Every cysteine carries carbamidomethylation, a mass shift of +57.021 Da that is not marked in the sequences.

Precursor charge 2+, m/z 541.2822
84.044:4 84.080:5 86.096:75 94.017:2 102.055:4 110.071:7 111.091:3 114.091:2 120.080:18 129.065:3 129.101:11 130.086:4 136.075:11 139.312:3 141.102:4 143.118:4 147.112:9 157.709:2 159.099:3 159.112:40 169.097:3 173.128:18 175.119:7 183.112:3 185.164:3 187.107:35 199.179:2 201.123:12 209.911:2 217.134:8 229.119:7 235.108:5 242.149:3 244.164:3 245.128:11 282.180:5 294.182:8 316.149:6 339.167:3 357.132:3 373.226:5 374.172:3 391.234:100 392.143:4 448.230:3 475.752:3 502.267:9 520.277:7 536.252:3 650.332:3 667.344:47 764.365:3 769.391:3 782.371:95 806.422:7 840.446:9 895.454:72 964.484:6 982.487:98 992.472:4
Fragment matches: [(147.112, "y1"), (294.182, "y2"), (391.234, "y3"), (520.277, "y4"), (667.344, "y5"), (782.371, "y6"), (895.454, "y7"), (448.230, "y7²⁺"), (982.487, "y8"), (187.107, "b2"), (129.101, "y1-H2O"), (130.086, "y1-NH3"), (373.226, "y3-H2O"), (502.267, "y4-H2O"), (764.365, "y6-H2O"), (964.484, "y8-H2O"), (169.097, "b2-H2O"), (282.180, "b3-H2O"), (159.112, "a2"), (173.128, "internal SI-CO"), (183.112, "internal SI-H2O"), (201.123, "internal SI"), (217.134, "internal PF-CO"), (229.119, "internal ID"), (245.128, "internal PF"), (316.149, "internal SID"), (374.172, "internal FEP"), (392.143, "internal DFE"), (84.044, "imm E-H2O"), (84.080, "imm K-NH3"), (86.096, "imm L/I"), (102.055, "imm E"), (120.080, "imm F")]
Suggested sequence: VSIDFEPFK
Confidence: very strong, 99%
Close rivals: nothing close
Precursor error: +0.6 ppm; Backbone bonds with an ion: 8 of 8; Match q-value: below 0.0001; Taxon: Toxoplasma gondii; Residues the ladder does not order: none

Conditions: Source species: Toxoplasma gondii ME49. Sample conditions: strain: ME49; extract: in-gel tryptic digest. Proteins were cut into peptides with trypsin. Which instrument? Orbitrap Eclipse.